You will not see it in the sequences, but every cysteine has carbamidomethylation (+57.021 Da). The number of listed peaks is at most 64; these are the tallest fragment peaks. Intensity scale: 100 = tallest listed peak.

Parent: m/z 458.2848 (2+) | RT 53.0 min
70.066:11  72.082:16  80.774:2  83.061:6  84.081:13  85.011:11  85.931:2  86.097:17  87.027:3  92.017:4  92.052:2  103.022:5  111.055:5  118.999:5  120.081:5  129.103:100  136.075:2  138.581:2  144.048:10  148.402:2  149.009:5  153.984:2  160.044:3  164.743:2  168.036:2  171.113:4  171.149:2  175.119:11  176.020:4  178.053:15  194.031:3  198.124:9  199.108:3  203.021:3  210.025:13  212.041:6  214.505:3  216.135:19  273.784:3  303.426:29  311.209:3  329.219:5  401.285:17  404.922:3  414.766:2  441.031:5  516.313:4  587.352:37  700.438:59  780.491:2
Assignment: KSLDLALR
P(correct): 0.80
Could also be: something unlisted [0.20]
Neutral mass: 914.555 Da
Ions assigned: [(84.08, "Imm-K-NH3"), (86.10, "Imm-L/I"), (175.12, "y1"), (198.12, "b2-H2O"), (199.11, "b2-NH3"), (216.14, "b2"), (311.21, "b3-H2O"), (329.22, "b3"), (587.35, "y5"), (700.44, "y6")]

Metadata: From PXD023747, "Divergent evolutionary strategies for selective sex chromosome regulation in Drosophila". Organism(s): Drosophila virilis. The sample: treatment: FLAG pull-down of MSL2vir-FLAG; extract: anti-FLAG affinity purification, on-bead tryptic digest. The peptides result from digestion with trypsin. Fragmentation: HCD; instrument: Q Exactive HF.